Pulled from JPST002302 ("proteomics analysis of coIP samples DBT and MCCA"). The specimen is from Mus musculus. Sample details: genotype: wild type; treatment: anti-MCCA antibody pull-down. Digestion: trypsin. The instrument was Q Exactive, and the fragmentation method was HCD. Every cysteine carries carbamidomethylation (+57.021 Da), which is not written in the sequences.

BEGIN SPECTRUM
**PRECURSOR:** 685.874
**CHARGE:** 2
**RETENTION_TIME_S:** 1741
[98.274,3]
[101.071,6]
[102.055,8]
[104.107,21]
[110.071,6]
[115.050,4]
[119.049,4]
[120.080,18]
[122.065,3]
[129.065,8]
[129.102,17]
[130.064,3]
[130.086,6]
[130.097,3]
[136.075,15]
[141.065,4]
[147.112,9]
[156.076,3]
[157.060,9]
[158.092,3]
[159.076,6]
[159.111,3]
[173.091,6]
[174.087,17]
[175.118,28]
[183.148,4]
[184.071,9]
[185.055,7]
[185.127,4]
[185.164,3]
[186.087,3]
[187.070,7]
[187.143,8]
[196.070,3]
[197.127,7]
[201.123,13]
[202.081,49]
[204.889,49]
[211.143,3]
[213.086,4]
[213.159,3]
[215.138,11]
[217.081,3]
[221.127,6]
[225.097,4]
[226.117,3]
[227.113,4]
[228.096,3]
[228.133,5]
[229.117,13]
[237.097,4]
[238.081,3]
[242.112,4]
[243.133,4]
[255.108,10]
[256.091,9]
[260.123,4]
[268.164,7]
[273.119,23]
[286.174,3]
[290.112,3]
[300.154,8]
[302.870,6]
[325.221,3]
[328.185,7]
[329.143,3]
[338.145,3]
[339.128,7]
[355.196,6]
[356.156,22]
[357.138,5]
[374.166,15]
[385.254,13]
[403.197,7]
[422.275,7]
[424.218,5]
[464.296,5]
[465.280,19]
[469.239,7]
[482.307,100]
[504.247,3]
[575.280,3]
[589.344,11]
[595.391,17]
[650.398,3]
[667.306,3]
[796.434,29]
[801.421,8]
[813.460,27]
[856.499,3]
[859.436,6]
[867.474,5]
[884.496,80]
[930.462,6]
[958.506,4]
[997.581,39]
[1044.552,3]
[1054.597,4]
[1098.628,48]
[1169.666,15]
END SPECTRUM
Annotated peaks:
| m/z | ion |
|---|---|
| 175.118 | y1 |
| 385.254 | y3 |
| 482.307 | y4 |
| 595.391 | y5 |
| 813.460 | y6 |
| 884.496 | y7 |
| 997.581 | y8 |
| 1098.628 | y9 |
| 1169.666 | y10 |
| 202.081 | b2 |
| 273.119 | b3 |
| 374.166 | b4 |
| 158.092 | y1-NH3 |
| 464.296 | y4-H2O |
| 465.280 | y4-NH3 |
| 796.434 | y6-NH3 |
| 867.474 | y7-NH3 |
| 184.071 | b2-H2O |
| 185.055 | b2-NH3 |
| 255.108 | b3-H2O |
| 256.091 | b3-NH3 |
| 356.156 | b4-H2O |
| 357.138 | b4-NH3 |
| 469.239 | b5-H2O |
| 174.087 | a2 |
| 141.065 | int SA-H2O |
| 159.076 | int SA |
| 173.091 | int AT |
| 183.148 | int LP-CO |
| 185.127 | int LA |
| 187.143 | int TL-CO |
| 197.127 | int TL-H2O |
| 211.143 | int LP |
| 215.138 | int TL |
| 242.112 | int SAT-H2O |
| 260.123 | int SAT |
| 268.164 | int ATL-H2O |
| 286.174 | int ATL |
| 290.112 | int AW[Dioxidation] |
| 403.197 | int LAW[Dioxidation] |
| 504.247 | int TLAW[Dioxidation] |
Peptide: NSATLAW[Dioxidation]LPPLR
Estimated confidence: very likely
Mods: dioxidation on W7
Molecular formula: C62H99N17O18
Monoisotopic mass: 1369.7354 Da
Share of listed intensity explained: 63%
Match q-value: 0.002
Source protein: Titin (Ttn, A2ASS6)
Location: 20602-20613
Observed mass: 1369.733 Da